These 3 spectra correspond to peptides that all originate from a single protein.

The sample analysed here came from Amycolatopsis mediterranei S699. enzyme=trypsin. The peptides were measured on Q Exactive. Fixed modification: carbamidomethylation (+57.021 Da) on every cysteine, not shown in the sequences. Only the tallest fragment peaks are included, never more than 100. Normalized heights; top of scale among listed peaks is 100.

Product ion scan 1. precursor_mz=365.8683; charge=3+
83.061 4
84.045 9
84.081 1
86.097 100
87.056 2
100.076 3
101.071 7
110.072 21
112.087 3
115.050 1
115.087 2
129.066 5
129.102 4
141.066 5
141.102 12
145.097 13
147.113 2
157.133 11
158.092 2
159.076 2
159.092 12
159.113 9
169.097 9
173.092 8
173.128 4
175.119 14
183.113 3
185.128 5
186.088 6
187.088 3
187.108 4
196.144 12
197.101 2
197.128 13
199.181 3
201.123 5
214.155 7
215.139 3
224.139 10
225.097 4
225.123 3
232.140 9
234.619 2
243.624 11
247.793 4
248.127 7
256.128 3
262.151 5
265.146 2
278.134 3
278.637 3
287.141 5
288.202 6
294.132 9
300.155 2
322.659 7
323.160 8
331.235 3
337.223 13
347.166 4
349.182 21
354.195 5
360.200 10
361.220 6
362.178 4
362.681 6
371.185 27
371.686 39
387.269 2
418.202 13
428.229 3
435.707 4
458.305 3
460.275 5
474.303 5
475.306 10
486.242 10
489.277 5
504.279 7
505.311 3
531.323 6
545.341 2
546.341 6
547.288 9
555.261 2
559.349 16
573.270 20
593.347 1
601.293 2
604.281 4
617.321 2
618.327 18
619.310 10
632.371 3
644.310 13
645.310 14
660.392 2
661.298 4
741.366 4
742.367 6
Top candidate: QLLPASHSSR, 99%
Ion assignments: 84.045 Q-NH3 immonium; 86.097 L/I immonium; 101.071 a1; 110.072 H immonium; 112.087 R-NH3 immonium; 141.066 int. AS-H2O; 141.102 int. PA-CO; 158.092 y1-NH3; 159.076 int. AS; 169.097 int. PA; 175.119 y1; 197.101 int. SH-CO; 214.155 a2; 224.139 b2-H2O; 225.097 int. SH; 225.123 b2-NH3; 234.619 y4-H2O 2+; 243.624 y4 2+; 247.793 y7 3+; 256.128 int. PAS; 262.151 y2; 278.134 y5-H2O 2+; 287.141 y5 2+; 322.659 y6 2+; 337.223 b3-H2O; 349.182 y3; 362.178 y7-H2O 2+; 371.185 y7 2+; 486.242 y4; 505.311 b5-H2O; 555.261 y5-H2O; 573.270 y5; 644.310 y6; 741.366 y7
Looks chimeric with: ATVEALK/2 at m/z 366.22, with 147.113 y1; 173.092 b2; 331.235 y3; 460.275 y4; 559.349 y5; 660.392 y6

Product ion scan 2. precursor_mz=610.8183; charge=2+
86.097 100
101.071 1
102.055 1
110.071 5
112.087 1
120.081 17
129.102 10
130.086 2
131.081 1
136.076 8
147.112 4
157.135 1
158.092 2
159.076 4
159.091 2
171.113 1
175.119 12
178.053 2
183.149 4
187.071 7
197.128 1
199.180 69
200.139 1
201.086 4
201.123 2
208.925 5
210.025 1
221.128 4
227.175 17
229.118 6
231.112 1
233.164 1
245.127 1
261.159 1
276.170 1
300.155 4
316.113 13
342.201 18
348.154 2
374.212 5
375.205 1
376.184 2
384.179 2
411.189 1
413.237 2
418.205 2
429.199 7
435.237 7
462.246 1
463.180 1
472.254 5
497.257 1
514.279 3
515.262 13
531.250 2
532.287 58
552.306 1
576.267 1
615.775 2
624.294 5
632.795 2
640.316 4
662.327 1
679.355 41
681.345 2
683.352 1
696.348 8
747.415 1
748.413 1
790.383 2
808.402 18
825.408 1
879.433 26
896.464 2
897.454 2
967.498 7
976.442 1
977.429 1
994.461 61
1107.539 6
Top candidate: LLDAEFPPYR, 99%
Ion assignments: 86.097 L/I immonium; 102.055 E immonium; 112.087 R-NH3 immonium; 120.081 F immonium; 136.076 Y immonium; 158.092 y1-NH3; 159.076 int. DA-CO; 175.119 y1; 187.071 int. DA; 199.180 a2; 201.086 int. AE; 201.123 int. LD-CO; 227.175 b2; 229.118 int. LD; 245.127 int. FP; 300.155 int. LDA; 316.113 int. DAE; 342.201 b3; 348.154 int. AEF; 413.237 b4; 418.205 y3-NH3; 429.199 int. LDAE; 435.237 y3; 463.180 int. DAEF; 514.279 y4-H2O; 515.262 y4-NH3; 532.287 y4; 662.327 y5-NH3; 679.355 y5; 790.383 y6-H2O; 808.402 y6; 879.433 y7; 976.442 y8-H2O; 977.429 y8-NH3; 994.461 y8; 1107.539 y9

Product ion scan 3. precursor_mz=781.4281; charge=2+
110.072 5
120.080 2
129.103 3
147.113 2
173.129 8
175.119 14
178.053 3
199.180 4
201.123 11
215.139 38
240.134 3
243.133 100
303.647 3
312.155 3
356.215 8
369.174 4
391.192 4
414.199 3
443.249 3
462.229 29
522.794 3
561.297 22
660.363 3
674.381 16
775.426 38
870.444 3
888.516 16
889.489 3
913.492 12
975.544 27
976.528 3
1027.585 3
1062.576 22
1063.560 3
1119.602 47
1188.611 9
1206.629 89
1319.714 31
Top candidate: LEISGSSLTLVATDR, 99%
Ion assignments: 173.129 int. IS-CO; 175.119 y1; 201.123 int. IS; 215.139 a2; 243.133 b2; 356.215 b3; 391.192 y3; 443.249 b4; 462.229 y4; 561.297 y5; 660.363 y13 2+; 674.381 y6; 775.426 y7; 888.516 y8; 975.544 y9; 1062.576 y10; 1119.602 y11; 1188.611 y12-H2O; 1206.629 y12; 1319.714 y13

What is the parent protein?
Beta sliding clamp (RAM_00010, A0A9R0NQ05).

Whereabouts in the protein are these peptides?
LEISGSSLTLVATDR (161-175), LLDAEFPPYR (241-250), QLLPASHSSR (251-260).

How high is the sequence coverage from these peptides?
Of 377 residues, they cover 35 (9%).